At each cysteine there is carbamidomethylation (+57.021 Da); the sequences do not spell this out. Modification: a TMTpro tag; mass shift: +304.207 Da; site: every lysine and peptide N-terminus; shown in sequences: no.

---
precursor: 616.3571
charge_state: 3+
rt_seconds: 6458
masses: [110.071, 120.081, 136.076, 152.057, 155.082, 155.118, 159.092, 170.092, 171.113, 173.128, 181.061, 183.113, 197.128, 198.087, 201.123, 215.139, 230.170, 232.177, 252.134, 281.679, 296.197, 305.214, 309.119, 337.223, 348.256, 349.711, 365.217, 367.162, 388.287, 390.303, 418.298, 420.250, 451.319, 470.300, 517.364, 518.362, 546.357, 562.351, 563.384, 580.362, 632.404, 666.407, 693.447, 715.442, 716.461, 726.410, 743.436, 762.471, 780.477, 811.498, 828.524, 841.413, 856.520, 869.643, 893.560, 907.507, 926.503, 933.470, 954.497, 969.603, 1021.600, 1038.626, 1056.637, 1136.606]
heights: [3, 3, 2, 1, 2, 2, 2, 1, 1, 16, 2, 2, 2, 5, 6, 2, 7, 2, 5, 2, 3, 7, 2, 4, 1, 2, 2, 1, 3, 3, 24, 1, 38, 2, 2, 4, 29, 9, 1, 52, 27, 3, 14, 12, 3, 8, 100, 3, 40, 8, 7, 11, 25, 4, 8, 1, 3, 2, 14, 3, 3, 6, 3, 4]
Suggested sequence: LQS[+79.9663]QLLSIEK [0.75] or LQS[+79.9663]QLLSLEK [0.20]
Measured neutral mass: 1846.049 Da
Identified fragments, taking the likeliest candidate: internal LS-CO 173.128, internal LS-H2O 183.113, internal LS 201.123, y(2)-H2O²⁺ 281.679, tag ion 305.214, a(1) 390.303, b(1) 418.298, y(1) 451.319, a(2) 518.362, b(2) 546.357, y(2)-H2O 562.351, y(2) 580.362, y(3) 693.447, b(4)-H3PO4 743.436, y(4)-H2O 762.471, y(4) 780.477, b(4) 841.413, b(5)-H3PO4 856.520, y(5) 893.560, a(5) 926.503, b(5) 954.497, b(6)-H3PO4 969.603, b(7)-H3PO4 1056.637, b(7)-H2O 1136.606

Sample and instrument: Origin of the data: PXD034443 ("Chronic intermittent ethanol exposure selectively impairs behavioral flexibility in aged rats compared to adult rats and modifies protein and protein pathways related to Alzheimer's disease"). Sampled organism(s): Rattus norvegicus. Experimental condition: material: hippocampus; time: young adult (8 weeks old at start); extract: phosphopeptide enrichment; tmt mix: ethanol gavage and water gavage rats; fraction: 10. Digest: trypsin. Instrument for these spectra: Q Exactive HF.